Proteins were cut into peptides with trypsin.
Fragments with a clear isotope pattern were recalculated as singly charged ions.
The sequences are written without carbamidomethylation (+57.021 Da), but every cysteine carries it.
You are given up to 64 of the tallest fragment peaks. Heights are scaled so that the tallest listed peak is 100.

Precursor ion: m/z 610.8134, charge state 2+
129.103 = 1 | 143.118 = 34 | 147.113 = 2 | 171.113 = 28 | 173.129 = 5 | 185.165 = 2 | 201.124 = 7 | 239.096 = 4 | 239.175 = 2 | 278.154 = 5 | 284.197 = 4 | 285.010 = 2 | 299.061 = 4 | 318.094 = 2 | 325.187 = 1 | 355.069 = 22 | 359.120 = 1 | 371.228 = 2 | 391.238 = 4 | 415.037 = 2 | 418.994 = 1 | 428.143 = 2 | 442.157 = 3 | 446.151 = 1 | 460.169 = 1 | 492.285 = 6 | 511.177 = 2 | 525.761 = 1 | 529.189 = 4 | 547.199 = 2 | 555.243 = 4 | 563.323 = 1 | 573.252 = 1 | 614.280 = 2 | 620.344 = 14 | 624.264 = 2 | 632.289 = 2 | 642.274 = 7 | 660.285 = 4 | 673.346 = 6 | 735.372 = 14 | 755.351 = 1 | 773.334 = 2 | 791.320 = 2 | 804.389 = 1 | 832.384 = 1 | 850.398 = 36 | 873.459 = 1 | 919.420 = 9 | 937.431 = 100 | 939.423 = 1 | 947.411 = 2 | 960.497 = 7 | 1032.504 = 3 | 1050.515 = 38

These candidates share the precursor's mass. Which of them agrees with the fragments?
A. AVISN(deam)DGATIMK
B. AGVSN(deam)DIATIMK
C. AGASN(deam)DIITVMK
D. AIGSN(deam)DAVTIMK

Candidate A: AVISN(deam)DGATIMK. Ion types: b and y; matched: 14 for A, 5 for B, 2 for C and 4 for D.

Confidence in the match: secure, 99%
What each peak is:
- 147.113: y1
- 278.154: y2
- 391.238: y3
- 492.285: y4
- 563.323: y5
- 620.344: y6
- 735.372: y7
- 850.398: y8
- 937.431: y9
- 1050.515: y10
- 525.761: y10²⁺
- 171.113: b2
- 284.197: b3
- 371.228: b4
- 129.103: y1-H2O
- 832.384: y8-H2O
- 919.420: y9-H2O
- 1032.504: y10-H2O
- 143.118: a2
- 173.129: int IS-CO
- 201.124: int IS
- 318.094: int SN(deam)D
- 359.120: int N(deam)DGA